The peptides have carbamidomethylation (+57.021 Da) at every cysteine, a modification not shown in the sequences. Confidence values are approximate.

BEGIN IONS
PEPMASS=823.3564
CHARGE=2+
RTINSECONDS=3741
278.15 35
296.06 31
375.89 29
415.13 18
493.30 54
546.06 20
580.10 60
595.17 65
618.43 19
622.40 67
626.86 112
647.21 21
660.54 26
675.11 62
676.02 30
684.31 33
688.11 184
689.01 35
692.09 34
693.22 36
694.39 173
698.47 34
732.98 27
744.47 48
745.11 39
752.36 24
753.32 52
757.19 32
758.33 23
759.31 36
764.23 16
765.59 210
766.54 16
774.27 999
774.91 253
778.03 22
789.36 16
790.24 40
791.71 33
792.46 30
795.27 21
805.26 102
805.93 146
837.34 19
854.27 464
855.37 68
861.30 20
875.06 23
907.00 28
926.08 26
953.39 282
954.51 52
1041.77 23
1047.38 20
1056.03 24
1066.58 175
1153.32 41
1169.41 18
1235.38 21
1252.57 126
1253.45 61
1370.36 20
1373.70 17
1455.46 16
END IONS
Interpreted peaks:
y4	493.30
y5 +E	622.40
y6 +M	753.32
y7 +T	854.27
y8 +V	953.39
y9 +L	1066.58
y10 +W	1252.57
y10²⁺	626.86
y11²⁺ +D	684.31
y12²⁺ +P	732.98
b4	580.10
b5 +L	693.22
b9	1153.32
b3-H3PO4	296.06
b5-H3PO4	595.17
b5-H2O	675.11
b6-H3PO4	694.39
b7-H3PO4	795.27
b10-H3PO4	1169.41
b12-H3PO4	1373.70
p-H3PO4²⁺	774.27
b5-H2O+i	676.02
y7+i	855.37
y8+i	954.51
y10+i	1253.45
Hits: {"T[Phospho]PDWLVTMENGFR": "near certain, 99%"}
Mods: phosphorylation on T1
Calculated mass: 1644.7007 Da
Backbone bonds with an ion: 9 of 12
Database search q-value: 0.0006
Taxon: Mus musculus

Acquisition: This sample is of Mus musculus origin. Recorded for this sample: run type: fraction series; material: testis; extract: phosphopeptides, SCX-IMAC enrichment; fraction: 3. The digest was prepared with trypsin. MS/MS on LTQ Orbitrap, fragmentation by CID. Fragments were measured at unit resolution, so match them within 0.5 m/z.